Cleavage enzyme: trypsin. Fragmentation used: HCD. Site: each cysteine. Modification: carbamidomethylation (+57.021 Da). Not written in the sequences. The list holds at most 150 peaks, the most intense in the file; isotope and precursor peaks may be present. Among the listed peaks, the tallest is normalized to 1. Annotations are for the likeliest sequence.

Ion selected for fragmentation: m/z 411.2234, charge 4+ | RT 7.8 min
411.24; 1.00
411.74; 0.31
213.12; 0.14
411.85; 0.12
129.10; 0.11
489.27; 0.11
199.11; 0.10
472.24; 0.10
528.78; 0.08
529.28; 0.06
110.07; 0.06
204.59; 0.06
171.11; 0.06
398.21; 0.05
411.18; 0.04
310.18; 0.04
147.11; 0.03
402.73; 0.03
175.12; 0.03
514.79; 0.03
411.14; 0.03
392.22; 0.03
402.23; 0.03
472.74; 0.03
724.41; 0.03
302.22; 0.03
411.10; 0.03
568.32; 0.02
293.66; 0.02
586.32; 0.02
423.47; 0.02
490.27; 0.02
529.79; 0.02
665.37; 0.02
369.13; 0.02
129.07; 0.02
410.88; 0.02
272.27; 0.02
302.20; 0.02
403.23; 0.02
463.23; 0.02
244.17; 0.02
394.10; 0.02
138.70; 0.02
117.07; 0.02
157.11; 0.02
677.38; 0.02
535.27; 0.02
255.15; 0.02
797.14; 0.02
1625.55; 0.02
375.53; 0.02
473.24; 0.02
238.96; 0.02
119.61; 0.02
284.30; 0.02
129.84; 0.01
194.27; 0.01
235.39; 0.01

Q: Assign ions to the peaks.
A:
* 147.11 = y1 +K
* 392.22 = y4 +GST
* 489.27 = y5 +P
* 586.32 = y6 +P
* 293.66 = y6++
* 129.10 = b2++ +KK
* 677.38 = b6
* 472.24 = b8++ +HE
* 528.78 = b9++ +L
* 463.23 = b8-H2O++
* 110.07 = immonium H
* 472.74 = b8++ isotope
* 473.24 = b8++ 2nd isotope
* 490.27 = y5 isotope
* 529.28 = b9++ isotope
* 529.79 = b9++ 2nd isotope

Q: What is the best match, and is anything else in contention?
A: KKGEPHHELPPGSTK (99%)

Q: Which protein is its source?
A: Cellular tumor antigen p53 (TP53, P04637), residues 291 to 305.

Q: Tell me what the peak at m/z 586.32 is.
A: mz=586.32; ion=y6; description=the last 6 residues (PPGSTK), charge 1+

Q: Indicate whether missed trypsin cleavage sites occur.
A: 2 missed, following K1 and K2.

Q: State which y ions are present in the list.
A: y1, y4, y5 and y6.